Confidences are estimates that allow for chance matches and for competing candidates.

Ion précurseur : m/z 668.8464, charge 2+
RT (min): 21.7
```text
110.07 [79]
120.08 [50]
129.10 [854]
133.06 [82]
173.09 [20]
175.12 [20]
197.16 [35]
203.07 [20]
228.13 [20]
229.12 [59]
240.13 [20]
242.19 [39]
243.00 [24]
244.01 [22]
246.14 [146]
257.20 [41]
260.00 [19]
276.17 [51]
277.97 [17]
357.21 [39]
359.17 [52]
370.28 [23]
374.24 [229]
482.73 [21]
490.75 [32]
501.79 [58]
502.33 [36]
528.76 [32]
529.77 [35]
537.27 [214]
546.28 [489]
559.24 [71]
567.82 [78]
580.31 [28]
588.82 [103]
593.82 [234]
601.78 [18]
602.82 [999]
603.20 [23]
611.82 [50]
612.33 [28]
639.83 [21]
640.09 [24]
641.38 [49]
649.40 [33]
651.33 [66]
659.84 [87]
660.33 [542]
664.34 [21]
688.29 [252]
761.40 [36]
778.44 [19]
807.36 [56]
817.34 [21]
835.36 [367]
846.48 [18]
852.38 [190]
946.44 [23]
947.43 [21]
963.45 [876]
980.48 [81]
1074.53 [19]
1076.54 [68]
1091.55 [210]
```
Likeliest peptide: SDRAEEFKKLN [very high]
Modified residues: none; Matched intensity: 71%; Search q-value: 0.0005; Protein: Peroxiredoxin-1 (PRDX1, Q06830); Species: Homo sapiens
Matched peaks: y1 133.06; y2 246.14; y3 374.24; y4 502.33; y5 649.40; y6 778.44; y9++ 567.82; b2 203.07; b3 359.17; b6 688.29; b7 835.36; b8 963.45; b9 1091.55; b9++ 546.28; b10++ 602.82; y2-H2O 228.13; y2-NH3 229.12; y3-NH3 357.21; b7-H2O 817.34; b9-NH3 1074.53; b9-H2O++ 537.27; b10-H2O++ 593.82; a7 807.36; prec-H2O++ 659.84; prec-NH3++ 660.33; int(KL) 242.19; int(KK) 257.20; int(FK) 276.17; int(KKL) 370.28; imm(F) 120.08

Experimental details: Species in the dataset: Escherichia coli and Homo sapiens. The sample: strain: A549; material: cells. Protease: none. Instrument and fragmentation method: Orbitrap Exploris 480, HCD.